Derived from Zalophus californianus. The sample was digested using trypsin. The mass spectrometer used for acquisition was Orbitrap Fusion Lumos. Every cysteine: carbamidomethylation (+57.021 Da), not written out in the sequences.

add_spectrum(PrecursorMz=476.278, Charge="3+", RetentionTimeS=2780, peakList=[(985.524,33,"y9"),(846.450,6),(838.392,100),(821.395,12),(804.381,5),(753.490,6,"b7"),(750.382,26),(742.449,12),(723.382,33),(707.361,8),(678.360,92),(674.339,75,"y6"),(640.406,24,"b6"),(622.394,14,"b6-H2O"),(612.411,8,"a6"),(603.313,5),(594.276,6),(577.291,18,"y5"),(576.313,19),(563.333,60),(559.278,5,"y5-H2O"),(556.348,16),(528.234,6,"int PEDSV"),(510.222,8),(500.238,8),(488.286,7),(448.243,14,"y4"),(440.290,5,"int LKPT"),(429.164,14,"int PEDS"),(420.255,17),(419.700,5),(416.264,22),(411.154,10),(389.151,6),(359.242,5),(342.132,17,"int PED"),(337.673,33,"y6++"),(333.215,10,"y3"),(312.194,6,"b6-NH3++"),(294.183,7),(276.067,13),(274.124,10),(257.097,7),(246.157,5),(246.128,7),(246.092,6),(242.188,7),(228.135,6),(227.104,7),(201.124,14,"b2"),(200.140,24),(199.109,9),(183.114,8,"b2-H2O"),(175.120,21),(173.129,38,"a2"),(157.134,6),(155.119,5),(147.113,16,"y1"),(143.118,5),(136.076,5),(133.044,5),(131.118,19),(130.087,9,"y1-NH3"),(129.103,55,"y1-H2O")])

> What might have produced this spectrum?
1. LSLKPTLPEDSVK [0.99]
Likely also present: TVFDEAIR, 2+, precursor 475.75. Ions: y1 at 175.120, y3 at 359.242, y4 at 488.286, y5 at 603.313, y6 at 750.382